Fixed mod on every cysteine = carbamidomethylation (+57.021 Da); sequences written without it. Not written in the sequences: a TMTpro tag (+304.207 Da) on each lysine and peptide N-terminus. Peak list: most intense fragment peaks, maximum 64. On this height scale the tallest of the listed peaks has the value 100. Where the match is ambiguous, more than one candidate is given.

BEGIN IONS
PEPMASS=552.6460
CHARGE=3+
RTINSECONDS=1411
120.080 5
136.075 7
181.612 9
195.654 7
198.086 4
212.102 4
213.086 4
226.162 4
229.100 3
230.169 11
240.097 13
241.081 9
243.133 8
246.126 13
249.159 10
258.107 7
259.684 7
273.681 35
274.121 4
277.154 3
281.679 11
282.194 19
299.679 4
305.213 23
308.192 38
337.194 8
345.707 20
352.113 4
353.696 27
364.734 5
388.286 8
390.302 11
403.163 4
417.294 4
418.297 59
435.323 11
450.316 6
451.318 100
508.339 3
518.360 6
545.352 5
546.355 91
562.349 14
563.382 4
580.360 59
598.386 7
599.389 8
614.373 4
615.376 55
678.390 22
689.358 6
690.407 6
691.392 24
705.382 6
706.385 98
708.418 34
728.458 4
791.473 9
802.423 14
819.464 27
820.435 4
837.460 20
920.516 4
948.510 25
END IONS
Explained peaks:
* 451.318 = y1
* 226.162 = y1^2
* 580.360 = y2
* 708.418 = y3
* 837.460 = y4
* 418.297 = b1
* 546.355 = b2
* 706.385 = b3
* 819.464 = b4
* 948.510 = b5
* 562.349 = y2-H2O
* 281.679 = y2-H2O^2
* 690.407 = y3-H2O
* 691.392 = y3-NH3
* 345.707 = y3-H2O^2
* 820.435 = y4-NH3
* 689.358 = b3-NH3
* 390.302 = a1
* 518.360 = a2
* 678.390 = a3
* 791.473 = a4
* 920.516 = a5
* 240.097 = int. EQ-H2O
* 243.133 = int. LE
* 246.126 = int. CL-CO
* 258.107 = int. EQ
* 274.121 = int. CL
* 403.163 = int. CLE
* 305.213 = whole tag
Best hit: LQCLEQEK, 99%
Chemical formula: C59[13C]14H124N14[15N]4O22S
Error: -2.9 ppm
Share of listed intensity explained: 67%
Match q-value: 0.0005
Protein: Serine/threonine-protein kinase MRCK gamma (CDC42BPG, Q6DT37)
Location: 419-426
Taxon: Homo sapiens
Neutral mass: 1654.916 Da
Order taken from the database: none

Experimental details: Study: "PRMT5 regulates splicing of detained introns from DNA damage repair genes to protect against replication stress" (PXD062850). The sample was taken from Homo sapiens. Recorded for this sample: material: Merkel cell carcinoma cells. Protein cleavage by trypsin. These are HCD spectra acquired on Orbitrap Eclipse.